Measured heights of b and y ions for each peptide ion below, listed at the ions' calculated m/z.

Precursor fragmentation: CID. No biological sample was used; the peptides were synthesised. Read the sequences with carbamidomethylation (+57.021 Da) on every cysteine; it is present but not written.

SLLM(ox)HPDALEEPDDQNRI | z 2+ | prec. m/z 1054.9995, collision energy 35
	314.207 <1%> "b(3)"
	402.246 <2%> "y(3)"
	461.243 <3%> "b(4)"
	530.305 <29%> "y(4)"
	558.252 <1%> "y(9)^2"
	562.276 <1%> "b(10)^2"
	598.302 <19%> "b(5)"
	645.331 <31%> "y(5)"
	650.312 <1%> "y(11)^2"
	675.324 <1%> "b(12)^2"
	695.354 <2%> "b(6)"
	756.352 <3%> "y(13)^2"
	760.358 <2%> "y(6)"
	790.351 <1%> "b(14)^2"
	810.381 <17%> "b(7)"
	824.882 <11%> "y(14)^2"
	854.380 <1%> "b(15)^2"
	857.411 <62%> "y(7)"
	881.419 <8%> "b(8)"
	898.399 <12%> "y(15)^2"
	911.402 <1%> "b(16)^2"
	954.941 <12%> "y(16)^2"
	986.454 <27%> "y(8)"
	989.452 <12%> "b(17)^2"
	994.503 <12%> "b(9)"
	1011.483 <2%> "y(17)^2"
	1115.496 <19%> "y(9)"
	1123.545 <18%> "b(10)"
	1228.580 <14%> "y(10)"
	1252.588 <35%> "b(11)"
	1299.618 <34%> "y(11)"
	1349.641 <1%> "b(12)"
	1414.645 <8%> "y(12)"
	1464.667 <16%> "b(13)"
	1511.697 <100%> "y(13)"
	1579.694 <18%> "b(14)"
	1648.756 <10%> "y(14)"
	1707.753 <1%> "b(15)"
	1795.792 <1%> "y(15)"
	1821.796 <1%> "b(16)"
	1908.876 <1%> "y(16)"

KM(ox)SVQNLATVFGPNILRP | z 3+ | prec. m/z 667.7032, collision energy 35
	272.172 <8%> "y(2)"
	276.138 <1%> "b(2)"
	306.695 <1%> "y(5)^2"
	352.673 <1%> "b(6)^2"
	355.221 <5%> "y(6)^2"
	363.170 <1%> "b(3)"
	383.732 <2%> "y(7)^2"
	385.256 <5%> "y(3)"
	409.215 <2%> "b(7)^2"
	444.734 <2%> "b(8)^2"
	457.266 <4%> "y(8)^2"
	462.238 <2%> "b(4)"
	495.258 <6%> "b(9)^2"
	498.340 <2%> "y(4)"
	506.801 <2%> "y(9)^2"
	544.792 <16%> "b(10)^2"
	557.324 <3%> "y(10)^2"
	590.297 <3%> "b(5)"
	612.383 <3%> "y(5)"
	618.326 <39%> "b(11)^2"
	646.837 <39%> "b(12)^2"
	649.385 <11%> "y(12)^2"
	695.363 <2%> "b(13)^2"
	704.340 <1%> "b(6)"
	706.406 <1%> "y(13)^2"
	709.436 <17%> "y(6)"
	752.385 <2%> "b(14)^2"
	766.457 <26%> "y(7)"
	770.436 <1%> "y(14)^2"
	808.927 <8%> "b(15)^2"
	817.424 <2%> "b(7)"
	863.486 <3%> "y(16)^2"
	865.469 <35%> "b(16)^2"
	888.461 <4%> "b(8)"
	913.525 <24%> "y(8)"
	943.519 <100%> "b(17)^2"
	989.508 <1%> "b(9)"
	1012.594 <1%> "y(9)"
	1088.577 <4%> "b(10)"
	1113.641 <1%> "y(10)"
	1184.679 <1%> "y(11)"
	1235.645 <1%> "b(11)"
	1292.667 <1%> "b(12)"
	1503.762 <1%> "b(14)"

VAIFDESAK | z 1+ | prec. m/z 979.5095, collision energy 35
	284.197 <3%> "b(3)"
	305.182 <20%> "y(3)"
	431.265 <5%> "b(4)"
	434.225 <75%> "y(4)"
	546.292 <14%> "b(5)"
	549.251 <51%> "y(5)"
	675.335 <23%> "b(6)"
	696.320 <100%> "y(6)"
	762.367 <16%> "b(7)"
	809.404 <84%> "y(7)"
	833.404 <28%> "b(8)"
	880.441 <16%> "y(8)"

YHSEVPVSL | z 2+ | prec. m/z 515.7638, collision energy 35
	219.134 <55%> "y(2)"
	259.106 <1%> "b(4)^2"
	301.130 <7%> "b(2)"
	318.202 <2%> "y(3)"
	357.166 <4%> "b(6)^2"
	388.162 <1%> "b(3)"
	406.701 <6%> "b(7)^2"
	415.255 <100%> "y(4)"
	434.232 <1%> "y(8)^2"
	450.217 <82%> "b(8)^2"
	616.273 <100%> "b(5)"
	643.366 <2%> "y(6)"
	713.325 <2%> "b(6)"
	730.398 <2%> "y(7)"
	812.394 <96%> "b(7)"
	867.457 <1%> "y(8)"
	899.426 <19%> "b(8)"

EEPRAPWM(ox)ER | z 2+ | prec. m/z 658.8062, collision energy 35
	259.092 <1%> "b(2)"
	292.145 <1%> "b(5)^2"
	304.162 <1%> "y(2)"
	356.145 <1%> "b(3)"
	367.668 <1%> "y(5)^2"
	403.187 <1%> "y(6)^2"
	451.197 <1%> "y(3)"
	481.237 <1%> "y(7)^2"
	507.229 <1%> "b(8)^2"
	512.246 <4%> "b(4)"
	529.764 <100%> "y(8)^2"
	571.750 <2%> "b(9)^2"
	583.283 <2%> "b(5)"
	594.285 <19%> "y(9)^2"
	637.276 <7%> "y(4)"
	680.336 <1%> "b(6)"
	734.329 <4%> "y(5)"
	805.366 <4%> "y(6)"
	866.416 <1%> "b(7)"
	961.467 <1%> "y(7)"
	1013.451 <1%> "b(8)"
	1058.520 <1%> "y(8)"
	1142.494 <4%> "b(9)"
	1187.563 <1%> "y(9)"

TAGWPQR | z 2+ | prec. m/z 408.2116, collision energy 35
	173.092 <28%> "b(2)"
	175.119 <1%> "y(1)"
	230.114 <6%> "b(3)"
	293.658 <1%> "y(4)^2"
	303.178 <1%> "y(2)"
	322.169 <3%> "y(5)^2"
	357.688 <3%> "y(6)^2"
	400.230 <100%> "y(3)"
	416.193 <21%> "b(4)"
	513.246 <1%> "b(5)"
	586.310 <7%> "y(4)"
	641.304 <2%> "b(6)"
	643.331 <94%> "y(5)"
	714.368 <2%> "y(6)"

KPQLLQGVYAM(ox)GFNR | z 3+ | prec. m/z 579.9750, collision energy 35
	175.119 <3%> "y(1)"
	218.619 <1%> "y(3)^2"
	226.155 <4%> "b(2)"
	234.152 <1%> "b(4)^2"
	247.130 <1%> "y(4)^2"
	289.162 <15%> "y(2)"
	320.647 <9%> "y(5)^2"
	354.724 <4%> "b(6)^2"
	356.166 <20%> "y(6)^2"
	383.235 <8%> "b(7)^2"
	432.769 <44%> "b(8)^2"
	436.230 <17%> "y(3)"
	437.697 <100%> "y(7)^2"
	467.298 <8%> "b(4)"
	487.232 <9%> "y(8)^2"
	493.252 <70%> "y(4)"
	514.300 <53%> "b(9)^2"
	515.742 <9%> "y(9)^2"
	549.819 <65%> "b(10)^2"
	623.337 <61%> "b(11)^2"
	636.314 <3%> "y(11)^2"
	640.287 <61%> "y(5)"
	651.847 <18%> "b(12)^2"
	692.856 <4%> "y(12)^2"
	708.440 <11%> "b(6)"
	711.324 <66%> "y(6)"
	725.382 <19%> "b(13)^2"
	756.885 <6%> "y(13)^2"
	765.462 <25%> "b(7)"
	782.403 <26%> "b(14)^2"
	805.411 <2%> "y(14)^2"
	864.530 <55%> "b(8)"
	874.388 <95%> "y(7)"
	973.456 <2%> "y(8)"
	1027.594 <14%> "b(9)"
	1030.477 <5%> "y(9)"
	1098.631 <5%> "b(10)"

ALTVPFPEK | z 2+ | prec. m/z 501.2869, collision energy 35
	147.113 <1%> "y(1)"
	185.128 <15%> "b(2)"
	276.155 <1%> "y(2)"
	286.176 <10%> "b(3)"
	309.168 <2%> "y(5)^2"
	373.208 <5%> "y(3)"
	385.245 <27%> "b(4)"
	409.226 <9%> "y(7)^2"
	465.768 <2%> "y(8)^2"
	482.297 <1%> "b(5)"
	520.277 <1%> "y(4)"
	617.329 <100%> "y(5)"
	629.366 <3%> "b(6)"
	716.398 <13%> "y(6)"
	726.419 <1%> "b(7)"
	817.445 <68%> "y(7)"
	855.461 <3%> "b(8)"
	930.529 <1%> "y(8)"

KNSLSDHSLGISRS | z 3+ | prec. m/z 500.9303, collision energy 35
	175.095 <1%> "y(3)^2"
	222.134 <1%> "b(4)^2"
	243.145 <4%> "b(2)"
	260.148 <1%> "y(5)^2"
	262.151 <3%> "y(2)"
	316.690 <2%> "y(6)^2"
	323.164 <1%> "b(6)^2"
	330.177 <2%> "b(3)"
	349.183 <14%> "y(3)"
	360.206 <4%> "y(7)^2"
	391.693 <29%> "b(7)^2"
	428.735 <17%> "y(8)^2"
	435.209 <35%> "b(8)^2"
	443.261 <4%> "b(4)"
	462.267 <17%> "y(4)"
	486.249 <8%> "y(9)^2"
	491.751 <48%> "b(9)^2"
	519.289 <96%> "y(5)"
	520.262 <48%> "b(10)^2"
	529.765 <8%> "y(10)^2"
	530.293 <5%> "b(5)"
	576.804 <19%> "b(11)^2"
	586.307 <9%> "y(11)^2"
	629.823 <27%> "y(12)^2"
	632.373 <47%> "y(6)"
	645.320 <17%> "b(6)"
	686.844 <100%> "y(13)^2"
	698.371 <33%> "b(13)^2"
	719.405 <38%> "y(7)"
	782.379 <8%> "b(7)"
	856.464 <3%> "y(8)"
	869.411 <2%> "b(8)"
	971.490 <2%> "y(9)"
	1039.517 <1%> "b(10)"
	1058.522 <3%> "y(10)"
	1152.601 <1%> "b(11)"
	1171.607 <1%> "y(11)"

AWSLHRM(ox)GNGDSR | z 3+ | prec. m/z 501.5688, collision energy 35
	175.119 <2%> "y(1)"
	189.093 <1%> "y(3)^2"
	258.124 <10%> "b(2)"
	262.151 <48%> "y(2)"
	274.625 <1%> "y(5)^2"
	298.153 <1%> "b(5)^2"
	303.136 <1%> "y(6)^2"
	345.156 <3%> "b(3)"
	376.204 <2%> "b(6)^2"
	376.653 <2%> "y(7)^2"
	377.178 <1%> "y(3)"
	434.199 <2%> "y(4)"
	449.721 <2%> "b(7)^2"
	454.704 <7%> "y(8)^2"
	458.240 <3%> "b(4)"
	478.232 <12%> "b(8)^2"
	523.233 <16%> "y(9)^2"
	535.253 <2%> "b(9)^2"
	548.242 <3%> "y(5)"
	563.764 <1%> "b(10)^2"
	579.775 <12%> "y(10)^2"
	595.299 <3%> "b(5)"
	605.264 <1%> "y(6)"
	621.278 <100%> "b(11)^2"
	623.291 <70%> "y(11)^2"
	664.794 <1%> "b(12)^2"
	716.331 <1%> "y(12)^2"
	751.400 <1%> "b(6)"
	752.299 <2%> "y(7)"
	898.435 <1%> "b(7)"
	908.400 <1%> "y(8)"
	955.457 <1%> "b(8)"

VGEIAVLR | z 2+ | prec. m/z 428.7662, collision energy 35
	157.097 <17%> "b(2)"
	175.119 <7%> "y(1)"
	229.658 <1%> "y(4)^2"
	286.140 <34%> "b(3)"
	286.200 <34%> "y(5)^2"
	288.203 <32%> "y(2)"
	379.232 <1%> "y(7)^2"
	387.271 <44%> "y(3)"
	399.224 <38%> "b(4)"
	458.309 <100%> "y(4)"
	470.261 <19%> "b(5)"
	569.329 <10%> "b(6)"
	571.393 <59%> "y(5)"
	682.413 <7%> "b(7)"
	700.435 <29%> "y(6)"
	757.457 <32%> "y(7)"